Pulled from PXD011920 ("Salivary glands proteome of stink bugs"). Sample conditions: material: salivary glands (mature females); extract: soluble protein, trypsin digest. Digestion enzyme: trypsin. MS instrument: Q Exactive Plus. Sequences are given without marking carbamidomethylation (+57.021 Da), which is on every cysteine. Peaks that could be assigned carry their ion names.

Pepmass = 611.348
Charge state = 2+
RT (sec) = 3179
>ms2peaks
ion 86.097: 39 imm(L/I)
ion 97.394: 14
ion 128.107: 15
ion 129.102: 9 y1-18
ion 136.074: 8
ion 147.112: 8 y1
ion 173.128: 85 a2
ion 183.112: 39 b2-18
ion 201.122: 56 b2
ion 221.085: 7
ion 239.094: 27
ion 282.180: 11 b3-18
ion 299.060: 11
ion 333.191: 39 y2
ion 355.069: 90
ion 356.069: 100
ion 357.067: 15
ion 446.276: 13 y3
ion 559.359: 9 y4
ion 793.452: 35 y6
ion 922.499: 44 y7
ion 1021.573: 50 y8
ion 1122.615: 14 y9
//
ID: VTVESFLIWK
Certainty: 0.99
Modifications: none
Theoretical neutral mass: 1220.6805 Da
Explained intensity: 61%
Bonds covered: 8 of 9
Observed mass: 1220.681 Da
Order not fixed by the main ion series: S5-F6